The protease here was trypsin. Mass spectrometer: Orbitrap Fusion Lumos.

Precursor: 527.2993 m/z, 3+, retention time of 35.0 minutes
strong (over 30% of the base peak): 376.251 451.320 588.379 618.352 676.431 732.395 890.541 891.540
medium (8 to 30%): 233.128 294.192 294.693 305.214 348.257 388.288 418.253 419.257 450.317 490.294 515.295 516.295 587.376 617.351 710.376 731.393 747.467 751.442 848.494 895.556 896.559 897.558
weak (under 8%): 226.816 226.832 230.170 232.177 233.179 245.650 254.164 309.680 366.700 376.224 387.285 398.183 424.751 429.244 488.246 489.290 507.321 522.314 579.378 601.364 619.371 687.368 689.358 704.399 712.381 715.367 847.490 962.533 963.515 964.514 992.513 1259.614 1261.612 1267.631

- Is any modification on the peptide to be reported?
  Yes, this peptide carries a TMTpro tag on the N-terminus and a TMTpro tag on K8.

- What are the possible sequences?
  [+304.2071]-NAQNPYHK[+304.2071] (confidence 0.99)

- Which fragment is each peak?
  294.69 y2++, 305.21 cleaved tag, 376.22 y3++, 398.18 internal PYH, 419.26 b1, 424.75 y4++, 451.32 y1, 490.29 b2, 588.38 y2, 618.35 b3, 704.40 a4, 715.37 b4-NH3, 732.40 b4, 751.44 y3, 848.49 y4, 962.53 y5, 964.51 a6, 992.51 b6

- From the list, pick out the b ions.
  b1, b2, b3, b4 and b6.

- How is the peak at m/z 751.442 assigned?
  m/z 751.442 is labelled y3, which refers to the last 3 residues (YHK), charge 1+.

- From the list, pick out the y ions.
  y1, y2, y3, y4 and y5.